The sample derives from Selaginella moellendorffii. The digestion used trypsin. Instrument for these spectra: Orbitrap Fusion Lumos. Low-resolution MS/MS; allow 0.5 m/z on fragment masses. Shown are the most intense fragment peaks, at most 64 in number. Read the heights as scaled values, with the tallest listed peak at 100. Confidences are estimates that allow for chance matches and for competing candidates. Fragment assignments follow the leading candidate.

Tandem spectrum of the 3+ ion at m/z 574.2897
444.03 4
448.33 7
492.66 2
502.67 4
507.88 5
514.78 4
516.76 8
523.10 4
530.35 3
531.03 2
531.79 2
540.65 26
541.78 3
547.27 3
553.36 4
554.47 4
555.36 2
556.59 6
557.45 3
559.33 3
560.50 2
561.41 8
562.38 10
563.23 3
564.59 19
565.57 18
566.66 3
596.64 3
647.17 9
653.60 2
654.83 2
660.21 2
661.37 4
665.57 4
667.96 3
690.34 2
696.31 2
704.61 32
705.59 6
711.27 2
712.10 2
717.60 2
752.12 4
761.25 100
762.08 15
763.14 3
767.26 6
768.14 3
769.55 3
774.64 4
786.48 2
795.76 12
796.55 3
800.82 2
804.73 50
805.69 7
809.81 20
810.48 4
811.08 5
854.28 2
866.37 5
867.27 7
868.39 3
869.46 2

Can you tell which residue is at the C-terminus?
Residue: arginine (R).

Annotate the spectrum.
704.61 is y11++, 761.25 is y12++, 804.73 is y13++

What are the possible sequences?
1. LSLDEFDHVYDVLR, 98%

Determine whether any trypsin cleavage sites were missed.
Zero missed sites.

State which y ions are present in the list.
y11, y12 and y13.

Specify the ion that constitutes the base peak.
The peak at m/z 761.25 is y12++: the last 12 residues (LDEFDHVYDVLR), charge 2+.

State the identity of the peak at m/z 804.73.
The ion at m/z 804.73 is y13++, corresponding to the last 13 residues (SLDEFDHVYDVLR), charge 2+.